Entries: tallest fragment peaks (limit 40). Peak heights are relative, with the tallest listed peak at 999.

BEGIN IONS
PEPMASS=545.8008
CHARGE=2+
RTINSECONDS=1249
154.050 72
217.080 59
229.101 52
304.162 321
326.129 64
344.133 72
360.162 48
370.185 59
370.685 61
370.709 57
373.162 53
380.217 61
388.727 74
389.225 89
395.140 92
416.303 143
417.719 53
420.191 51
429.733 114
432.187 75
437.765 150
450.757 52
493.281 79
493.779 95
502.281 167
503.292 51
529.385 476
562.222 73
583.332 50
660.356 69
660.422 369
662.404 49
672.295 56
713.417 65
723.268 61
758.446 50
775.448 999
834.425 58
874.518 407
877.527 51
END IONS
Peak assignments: b2 (217.080), y3 (416.303), y7^2 (437.765), y8-H2O^2 (493.281), y8-NH3^2 (493.779), y8^2 (502.281), y4 (529.385), b5 (562.222), y5 (660.422), y6 (775.448), y7 (874.518)
Proposed peptide: SEVDMLKIR [very high]
Mods: none; Elemental formula: C46H83N13O15S; Error: +1.7 ppm; Share of listed intensity explained: 59%; Bonds covered: 6 of 8; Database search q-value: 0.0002; Source protein: Annexin A2 (ANXA2, A2SW69); Species: Ovis aries; Residues whose order the peaks leave open: K7-R9

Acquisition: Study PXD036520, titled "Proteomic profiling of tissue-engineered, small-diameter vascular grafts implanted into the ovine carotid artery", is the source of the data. Source organism: Ovis aries. Digestion enzyme: trypsin. Recorded on timsTOF Pro.